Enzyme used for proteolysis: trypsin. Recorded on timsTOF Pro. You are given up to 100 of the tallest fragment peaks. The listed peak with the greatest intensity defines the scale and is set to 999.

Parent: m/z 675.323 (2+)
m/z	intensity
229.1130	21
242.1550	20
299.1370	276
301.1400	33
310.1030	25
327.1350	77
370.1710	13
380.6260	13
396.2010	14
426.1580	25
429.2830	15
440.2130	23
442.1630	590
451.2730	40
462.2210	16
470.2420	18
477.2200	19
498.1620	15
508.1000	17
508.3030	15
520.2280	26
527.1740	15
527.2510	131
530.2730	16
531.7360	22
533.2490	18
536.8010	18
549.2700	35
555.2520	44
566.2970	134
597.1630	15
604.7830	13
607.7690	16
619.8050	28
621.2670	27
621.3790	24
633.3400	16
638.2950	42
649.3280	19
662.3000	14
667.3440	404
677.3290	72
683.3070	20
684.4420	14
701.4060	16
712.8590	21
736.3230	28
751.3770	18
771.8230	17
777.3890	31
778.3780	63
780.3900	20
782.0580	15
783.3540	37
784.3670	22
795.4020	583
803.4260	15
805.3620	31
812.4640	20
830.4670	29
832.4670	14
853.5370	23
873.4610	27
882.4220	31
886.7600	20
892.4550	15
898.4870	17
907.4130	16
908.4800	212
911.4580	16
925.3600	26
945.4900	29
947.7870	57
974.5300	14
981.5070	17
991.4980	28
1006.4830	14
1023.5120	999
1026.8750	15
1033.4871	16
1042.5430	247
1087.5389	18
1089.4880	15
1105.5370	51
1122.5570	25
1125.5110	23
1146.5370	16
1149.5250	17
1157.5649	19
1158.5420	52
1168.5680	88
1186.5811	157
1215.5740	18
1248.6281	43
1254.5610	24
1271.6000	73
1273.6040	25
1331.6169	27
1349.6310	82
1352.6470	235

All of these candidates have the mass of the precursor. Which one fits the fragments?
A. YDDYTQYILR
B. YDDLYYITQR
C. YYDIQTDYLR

YYDIQTDYLR, listed as C.

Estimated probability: 99%
Assignments: y3 at 451.27, y4 at 566.30, y5 at 667.34, y6 at 795.40, y7 at 908.48, y8 at 1023.51, y9 at 1186.58, b2 at 327.14, b3 at 442.16, b4 at 555.25, b5 at 683.31, y4-NH3 at 549.27, y5-H2O at 649.33, y6-H2O at 777.39, y6-NH3 at 778.38, y8-NH3 at 1006.48, y9-H2O at 1168.57, a2 at 299.14, a4 at 527.25